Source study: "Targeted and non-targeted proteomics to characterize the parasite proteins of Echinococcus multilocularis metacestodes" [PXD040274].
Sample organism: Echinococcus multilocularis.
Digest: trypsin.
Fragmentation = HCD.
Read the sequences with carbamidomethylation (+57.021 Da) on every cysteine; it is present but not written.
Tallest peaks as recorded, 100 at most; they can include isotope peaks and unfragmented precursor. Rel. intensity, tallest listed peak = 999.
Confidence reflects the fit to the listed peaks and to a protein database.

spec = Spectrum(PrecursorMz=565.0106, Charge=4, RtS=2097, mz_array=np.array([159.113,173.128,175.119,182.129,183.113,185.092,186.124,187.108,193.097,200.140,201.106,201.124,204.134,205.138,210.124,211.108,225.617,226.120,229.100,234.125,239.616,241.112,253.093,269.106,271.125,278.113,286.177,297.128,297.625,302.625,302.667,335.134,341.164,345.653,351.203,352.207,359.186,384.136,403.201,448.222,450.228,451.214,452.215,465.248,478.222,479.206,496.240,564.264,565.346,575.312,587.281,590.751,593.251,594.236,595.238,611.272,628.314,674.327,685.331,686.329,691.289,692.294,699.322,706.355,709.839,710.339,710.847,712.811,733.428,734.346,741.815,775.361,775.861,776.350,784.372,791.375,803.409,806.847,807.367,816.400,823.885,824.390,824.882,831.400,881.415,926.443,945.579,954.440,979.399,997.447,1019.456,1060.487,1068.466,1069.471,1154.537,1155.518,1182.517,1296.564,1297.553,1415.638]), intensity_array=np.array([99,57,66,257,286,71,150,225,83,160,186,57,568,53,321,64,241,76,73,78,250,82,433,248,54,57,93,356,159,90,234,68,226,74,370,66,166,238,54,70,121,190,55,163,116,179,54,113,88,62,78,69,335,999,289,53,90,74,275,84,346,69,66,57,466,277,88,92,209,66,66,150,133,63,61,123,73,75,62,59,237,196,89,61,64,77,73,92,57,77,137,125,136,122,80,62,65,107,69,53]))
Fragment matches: 204.134 (y2), 351.203 (y3), 465.248 (y4), 628.314 (y5), 685.331 (y6), 1060.487 (y9), 674.327 (y11++), 709.839 (y12++), 775.361 (y13++), 823.885 (y14++), 881.415 (y15++), 496.240 (b4), 611.272 (b5), 186.124 (y2-H2O), 187.108 (y2-NH3), 448.222 (y4-NH3), 210.124 (b2-H2O), 211.108 (b2-NH3), 341.164 (b3-H2O), 478.222 (b4-H2O), 479.206 (b4-NH3), 239.616 (b4-H2O++), 593.251 (b5-H2O), 594.236 (b5-NH3), 297.128 (b5-H2O++), 297.625 (b5-NH3++), 691.289 (b6-NH3), 345.653 (b6-H2O++), 590.751 (b10-NH3++), 712.811 (b12-NH3++), 806.847 (b14-NH3++), 200.140 (a2), 201.106 (internal-PM-CO), 229.100 (internal-PM), 241.112 (internal-MH-CO), 253.093 (internal-HD), 269.106 (internal-MH), 278.113 (internal-YN), 335.134 (internal-GYN), 359.186 (internal-AMR), 384.136 (internal-MHD), 587.281 (internal-PMAMR), 205.138 (y2 M+1), 352.207 (y3 M+1), 595.238 (b5-NH3 M+1), 686.329 (y6 M+1), 692.294 (b6-NH3 M+1), 710.339 (y12++ M+1), 710.847 (y12++ M+2), 775.861 (y13++ M+1), 824.390 (y14++ M+1)
Leading candidate: QVMHDPMAMRPFMGYNFGK
Conf.: confident, 99%
Molecular formula: C100H149N27O25S4; Calculated monoisotopic mass: 2256.0101 Da; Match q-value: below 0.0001; Measured neutral mass: 2256.013 Da